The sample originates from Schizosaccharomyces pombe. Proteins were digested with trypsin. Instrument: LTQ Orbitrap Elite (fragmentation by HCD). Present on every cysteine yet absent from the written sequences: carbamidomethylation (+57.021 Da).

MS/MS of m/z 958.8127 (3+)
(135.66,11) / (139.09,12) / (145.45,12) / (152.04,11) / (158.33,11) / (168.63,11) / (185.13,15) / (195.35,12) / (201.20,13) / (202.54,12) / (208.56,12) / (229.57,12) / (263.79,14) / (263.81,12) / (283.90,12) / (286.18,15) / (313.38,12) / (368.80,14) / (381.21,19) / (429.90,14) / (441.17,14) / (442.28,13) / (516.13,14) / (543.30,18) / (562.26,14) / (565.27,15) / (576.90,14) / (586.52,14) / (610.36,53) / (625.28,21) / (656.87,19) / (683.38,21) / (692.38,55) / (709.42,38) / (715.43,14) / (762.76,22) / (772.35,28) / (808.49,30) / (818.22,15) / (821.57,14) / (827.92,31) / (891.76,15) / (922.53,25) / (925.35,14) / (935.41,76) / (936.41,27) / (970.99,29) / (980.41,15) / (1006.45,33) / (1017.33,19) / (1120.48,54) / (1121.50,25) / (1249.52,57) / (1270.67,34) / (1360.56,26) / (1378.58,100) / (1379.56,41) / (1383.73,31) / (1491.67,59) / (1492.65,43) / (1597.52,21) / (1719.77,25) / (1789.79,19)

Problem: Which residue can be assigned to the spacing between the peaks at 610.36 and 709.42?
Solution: Spacing 99.06 -> valine (V), residue mass 99.07.

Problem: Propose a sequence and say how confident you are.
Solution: {"IATPQVVVNYANLLEENAYFEDSFK": "99%"}

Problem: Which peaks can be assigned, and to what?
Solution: 185.13 is b2, 286.18 is b3, 381.21 is y3, 610.36 is b6, 625.28 is y5, 709.42 is b7, 772.35 is y6, 808.49 is b8, 922.53 is b9, 935.41 is y7, 1006.45 is y8, 1120.48 is y9, 1249.52 is y10, 1270.67 is b12, 1360.56 is y11-18, 1378.58 is y11, 1491.67 is y12

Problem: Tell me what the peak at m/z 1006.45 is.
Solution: Identity of m/z 1006.45: y8 - the last 8 residues (AYFEDSFK), charge 1+.

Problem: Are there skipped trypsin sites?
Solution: No, none.